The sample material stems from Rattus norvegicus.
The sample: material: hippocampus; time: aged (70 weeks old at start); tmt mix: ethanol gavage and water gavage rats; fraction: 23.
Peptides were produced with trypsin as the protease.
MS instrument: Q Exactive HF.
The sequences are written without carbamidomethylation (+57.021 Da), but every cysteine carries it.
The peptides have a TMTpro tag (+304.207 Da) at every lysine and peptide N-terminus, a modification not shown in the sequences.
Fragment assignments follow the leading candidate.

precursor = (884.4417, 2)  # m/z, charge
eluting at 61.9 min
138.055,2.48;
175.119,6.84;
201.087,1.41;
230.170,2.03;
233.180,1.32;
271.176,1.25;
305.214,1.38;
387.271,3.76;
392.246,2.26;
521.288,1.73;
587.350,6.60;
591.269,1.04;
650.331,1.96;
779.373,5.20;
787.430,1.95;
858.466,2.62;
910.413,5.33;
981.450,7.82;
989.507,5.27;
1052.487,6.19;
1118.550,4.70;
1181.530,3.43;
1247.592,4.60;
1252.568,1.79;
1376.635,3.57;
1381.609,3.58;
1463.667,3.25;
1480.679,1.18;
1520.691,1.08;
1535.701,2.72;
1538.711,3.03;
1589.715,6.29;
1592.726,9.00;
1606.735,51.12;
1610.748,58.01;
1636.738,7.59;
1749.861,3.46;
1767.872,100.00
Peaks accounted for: 175.119 (y1) | 271.176 (y2-NH3) | 305.214 (cleaved tag) | 387.271 (y3) | 392.246 (b1) | 521.288 (b2) | 587.350 (y5) | 650.331 (b3) | 779.373 (b4) | 787.430 (y7) | 858.466 (y8) | 910.413 (b5) | 981.450 (b6) | 989.507 (y9) | 1052.487 (b7) | 1118.550 (y10) | 1181.530 (b8) | 1247.592 (y11) | 1252.568 (b9) | 1376.635 (y12) | 1381.609 (b10) | 1480.679 (b11) | 1767.872 (p)
Best hit: SEEEMAAEAEVLR (confidence 0.99)
Modifications: only the fixed ones
Calculated monoisotopic mass: 1766.8681 Da
Explained intensity: 54%
Bond coverage: 12 of 12
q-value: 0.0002
Organism: Rattus norvegicus
Precursor neutral mass: 1766.869 Da